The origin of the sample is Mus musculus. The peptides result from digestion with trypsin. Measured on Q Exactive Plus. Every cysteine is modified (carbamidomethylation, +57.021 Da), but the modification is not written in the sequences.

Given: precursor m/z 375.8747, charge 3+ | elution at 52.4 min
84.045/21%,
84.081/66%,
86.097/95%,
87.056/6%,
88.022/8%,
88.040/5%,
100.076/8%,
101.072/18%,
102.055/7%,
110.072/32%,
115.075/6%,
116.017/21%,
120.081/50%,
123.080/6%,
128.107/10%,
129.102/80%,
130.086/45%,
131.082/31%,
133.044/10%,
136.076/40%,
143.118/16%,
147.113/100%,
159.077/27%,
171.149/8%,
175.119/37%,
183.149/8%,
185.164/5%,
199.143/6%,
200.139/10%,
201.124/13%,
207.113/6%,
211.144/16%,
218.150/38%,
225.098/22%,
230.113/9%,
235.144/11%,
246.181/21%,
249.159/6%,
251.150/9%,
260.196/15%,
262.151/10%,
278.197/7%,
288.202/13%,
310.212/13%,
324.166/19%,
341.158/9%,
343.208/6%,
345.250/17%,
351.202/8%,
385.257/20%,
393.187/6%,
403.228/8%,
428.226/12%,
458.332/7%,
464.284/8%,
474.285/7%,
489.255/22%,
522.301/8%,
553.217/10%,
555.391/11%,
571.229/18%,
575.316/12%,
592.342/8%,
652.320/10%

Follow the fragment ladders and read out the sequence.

With m/z 375.8747 and charge 3+, the precursor has a neutral mass of 1124.602 Da.

Beginning at water plus a proton (19.018), read the y ions from the C-terminus:
y1 147.113: +128.095 = K
y2 246.181: +99.068 = V
y3 345.250: +99.069 = V
y4 458.332: +113.082 = L/I
y5 555.391: +97.059 = P
Beyond the last y ion, up to the whole peptide (MH+): 570.22 = an unassigned stretch

b series, N-terminal end first, starting from the mass of a proton (1.007):
b2 225.098: +224.091 = maybe H + S; order not shown
b3 324.166: +99.068 = V
b5 571.229: +247.063 = maybe C(+57.02) + S; order not shown

From these steps alone: {224.091}V{247.063}PLVVK. L = Leu or Ile.

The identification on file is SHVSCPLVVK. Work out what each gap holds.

SH weighs 224.091, for the gap of 224.091.
SC(cam) weighs 247.063, for the gap of 247.063.
Its calculated mass is 1124.601 Da, and the precursor gives 1124.602.

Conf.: confident
Fragment matches: 147.113 [y1]; 246.181 [y2]; 345.250 [y3]; 458.332 [y4]; 555.391 [y5]; 278.197 [y5++]; 225.098 [b2]; 324.166 [b3]; 571.229 [b5]; 129.102 [y1-H2O]; 130.086 [y1-NH3]; 393.187 [b4-H2O]; 553.217 [b5-H2O]; 310.212 [int(PLV)]; 84.081 [K-NH3 immonium]; 86.097 [L/I immonium]; 110.072 [H immonium]; 133.044 [C(cam) immonium]